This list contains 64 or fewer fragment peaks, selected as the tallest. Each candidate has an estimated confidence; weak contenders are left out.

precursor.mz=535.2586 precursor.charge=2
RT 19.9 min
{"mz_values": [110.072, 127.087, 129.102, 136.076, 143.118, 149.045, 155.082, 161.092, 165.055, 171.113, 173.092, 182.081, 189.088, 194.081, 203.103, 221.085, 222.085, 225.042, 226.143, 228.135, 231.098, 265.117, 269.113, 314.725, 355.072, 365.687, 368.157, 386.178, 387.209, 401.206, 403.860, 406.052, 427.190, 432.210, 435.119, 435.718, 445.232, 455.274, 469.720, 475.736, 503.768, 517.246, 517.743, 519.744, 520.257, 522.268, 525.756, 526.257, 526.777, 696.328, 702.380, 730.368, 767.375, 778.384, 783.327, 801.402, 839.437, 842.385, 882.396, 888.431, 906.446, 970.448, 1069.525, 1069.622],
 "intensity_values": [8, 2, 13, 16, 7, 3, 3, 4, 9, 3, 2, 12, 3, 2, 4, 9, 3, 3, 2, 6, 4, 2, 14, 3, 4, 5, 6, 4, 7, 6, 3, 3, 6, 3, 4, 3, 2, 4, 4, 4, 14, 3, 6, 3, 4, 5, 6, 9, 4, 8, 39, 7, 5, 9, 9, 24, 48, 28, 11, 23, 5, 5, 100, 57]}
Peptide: VQARM(ox)QASY, confident, 99%
Monoisotopic mass: 1068.5022 Da
Mass error: +0.4 ppm
Bond coverage: 7 of 8
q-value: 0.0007
Organism: Homo sapiens
Measured neutral mass: 1068.503 Da
Order not fixed by the main ion series: M5-Q6
Annotation: [(842.385, "y7"), (801.402, "b7"), (888.431, "b8"), (136.076, "imm Y"), (269.113, "y2"), (182.081, "y1"), (526.257, "prec-H2O 2+"), (778.384, "y7-CH4SO"), (730.368, "b6"), (228.135, "b2"), (401.206, "b7 2+"), (365.687, "b6 2+"), (970.448, "y8"), (906.446, "y8-CH4SO"), (455.274, "b4"), (386.178, "y6 2+"), (435.718, "b8-H2O 2+")]
Probably mixed in: TSDASSPRSY (2+), giving b2 189.088, y4 522.268, y6 696.328, y7 767.375, y8 882.396

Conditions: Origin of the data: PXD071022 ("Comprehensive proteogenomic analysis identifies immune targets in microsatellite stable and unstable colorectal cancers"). The analysed material came from Homo sapiens. Experimental condition: material: primary tumor tissue (colon); clinical group: colorectal adenocarcinoma; extract: HLA class I peptides (W6/32 immunoprecipitation). Digestion protocol: none (no protease). Instrument | Orbitrap Ascend.